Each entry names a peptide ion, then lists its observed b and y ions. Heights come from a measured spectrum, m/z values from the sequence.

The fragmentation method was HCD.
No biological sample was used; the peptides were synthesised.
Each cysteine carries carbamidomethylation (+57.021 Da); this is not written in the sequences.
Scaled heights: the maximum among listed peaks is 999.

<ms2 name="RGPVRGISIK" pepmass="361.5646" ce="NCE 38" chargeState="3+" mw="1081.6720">
<peak_mz>147.113 214.130 260.197 283.680 311.183 312.190 347.229 368.732 410.251 412.248 468.791 736.458 823.490</peak_mz>
<height>617 411 59 500 59 764 59 500 411 999 59 147 88</height>
<ion>"y1" "b2" "y2" "b5^2" "b3" "b6^2" "y3" "b7^2" "b4" "b8^2" "b9^2" "b7" "b8"</ion>
</ms2>

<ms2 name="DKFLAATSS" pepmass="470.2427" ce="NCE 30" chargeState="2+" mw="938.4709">
<peak_mz>106.050 193.082 244.129 294.130 391.198 436.204 504.282 575.319 646.356 747.404 834.436</peak_mz>
<height>559 999 400 190 170 60 340 380 400 270 90</height>
<ion>"y1" "y2" "b2" "y3" "b3" "y5" "b4" "b5" "b6" "b7" "b8"</ion>
</ms2>

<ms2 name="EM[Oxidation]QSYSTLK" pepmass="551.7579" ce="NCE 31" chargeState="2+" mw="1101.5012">
<peak_mz>147.113 260.197 277.085 361.245 405.144 413.719 448.277 487.237 611.340 698.372 826.430</peak_mz>
<height>430 390 160 290 20 20 819 110 539 999 649</height>
<ion>"y1" "y2" "b2" "y3" "b3" "y7^2" "y4" "y8^2" "y5" "y6" "y7"</ion>
</ms2>

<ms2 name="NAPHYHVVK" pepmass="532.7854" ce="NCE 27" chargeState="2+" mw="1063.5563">
<peak_mz>147.113 186.087 246.181 283.140 345.250 360.664 391.719 410.198 420.199 440.245 459.733 475.764 482.309 583.262 645.372 720.321 782.431 819.390 879.484 918.458</peak_mz>
<height>130 110 70 20 20 10 70 50 20 999 40 80 30 20 70 40 50 50 290 70</height>
<ion>"y1" "b2" "y2" "b3" "y3" "b6^2" "y6^2" "b7^2" "b4" "y7^2" "b8^2" "y8^2" "y4" "b5" "y5" "b6" "y6" "b7" "y7" "b8"</ion>
</ms2>

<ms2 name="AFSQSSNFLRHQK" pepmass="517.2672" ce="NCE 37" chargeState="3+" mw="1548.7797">
<peak_mz>147.113 219.113 275.171 306.145 412.230 471.767 515.283 558.799 568.331 622.828 666.344 681.415 828.484 942.527 1029.559 1116.591</peak_mz>
<height>470 529 180 60 240 110 340 549 300 180 999 290 290 330 360 579</height>
<ion>"y1" "b2" "y2" "b3" "y3" "y7^2" "y8^2" "y9^2" "y4" "y10^2" "y11^2" "y5" "y6" "y7" "y8" "y9"</ion>
</ms2>

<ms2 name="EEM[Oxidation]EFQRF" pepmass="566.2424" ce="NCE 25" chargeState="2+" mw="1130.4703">
<peak_mz>166.086 259.092 322.187 406.128 437.200 450.246 483.703 501.721 535.170 597.314 682.239 726.357 873.392</peak_mz>
<height>176 121 724 99 538 867 55 55 44 999 44 823 406</height>
<ion>"y1" "b2" "y2" "b3" "y6^2" "y3" "b7^2" "y7^2" "b4" "y4" "b5" "y5" "y6"</ion>
</ms2>

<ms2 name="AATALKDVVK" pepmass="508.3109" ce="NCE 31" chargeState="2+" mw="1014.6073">
<peak_mz>143.081 147.113 244.129 246.181 315.166 345.250 351.231 386.750 437.274 460.277 472.792 556.345 588.372 671.372 701.456 770.441 772.493 869.509 873.540</peak_mz>
<height>300 829 220 130 120 180 40 210 999 110 420 30 300 190 410 210 310 140 360</height>
<ion>"b2" "y1" "b3" "y2" "b4" "y3" "y6^2" "y7^2" "y8^2" "y4" "y9^2" "b6" "y5" "b7" "y6" "b8" "y7" "b9" "y8"</ion>
</ms2>

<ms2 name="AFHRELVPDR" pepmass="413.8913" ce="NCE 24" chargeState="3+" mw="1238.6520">
<peak_mz>175.119 194.103 219.113 256.640 290.146 321.161 356.172 377.703 387.199 427.238 442.751 486.267 511.281 512.273 584.815 599.351 641.315 728.394 754.399 853.468</peak_mz>
<height>180 120 50 20 20 90 20 340 699 170 120 90 999 120 180 30 40 20 140 40</height>
<ion>"y1" "y3^2" "b2" "b4^2" "y2" "b5^2" "b3" "b6^2" "y3" "b7^2" "y7^2" "y4" "y8^2" "b4" "y9^2" "y5" "b5" "y6" "b6" "b7"</ion>
</ms2>

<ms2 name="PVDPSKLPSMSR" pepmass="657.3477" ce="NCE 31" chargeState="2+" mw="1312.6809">
<peak_mz>175.119 197.128 312.155 453.247 501.774 559.287 577.276 608.821 624.335 690.360 737.419 818.455 905.487 1002.540 1117.567 1216.635</peak_mz>
<height>133 200 733 33 666 566 833 133 67 433 67 100 133 999 266 67</height>
<ion>"y1" "b2" "b3" "y8^2" "y9^2" "y10^2" "y5" "y11^2" "b6" "y6" "b7" "y7" "y8" "y9" "y10" "y11"</ion>
</ms2>